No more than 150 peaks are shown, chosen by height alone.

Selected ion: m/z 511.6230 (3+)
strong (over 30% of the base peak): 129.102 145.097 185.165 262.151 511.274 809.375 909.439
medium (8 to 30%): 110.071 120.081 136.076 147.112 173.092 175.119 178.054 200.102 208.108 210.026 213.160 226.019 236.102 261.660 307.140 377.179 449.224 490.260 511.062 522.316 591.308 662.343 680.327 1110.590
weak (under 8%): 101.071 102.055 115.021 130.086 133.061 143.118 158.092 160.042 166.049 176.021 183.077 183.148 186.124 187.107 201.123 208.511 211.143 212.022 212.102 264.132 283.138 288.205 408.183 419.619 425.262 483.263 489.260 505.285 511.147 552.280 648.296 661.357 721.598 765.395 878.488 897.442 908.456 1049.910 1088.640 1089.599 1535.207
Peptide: TASGKPLLAGDPHIR
Conf.: 0.99
Modified residues: none | Formula: C67H113N21O20 | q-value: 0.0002 | Neutral mass: 1531.847 Da | Order taken from the database: T1-A2, S3-K5, P6-L7, A9-D11
Fragment ions:
Imm-H: 110.071
a2: 145.097
y1-NH3: 158.092
b2: 173.092
y1: 175.119
y4^2+: 261.660
y2: 288.205
y3: 425.262
y4-NH3: 505.285
y4: 522.316
y7: 765.395
y8: 878.488
y10: 1088.640

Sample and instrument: The peptides come from proteins digested with trypsin. What were the spectra measured on? Orbitrap Fusion. Fragments with a clear isotope pattern were recalculated as singly charged ions.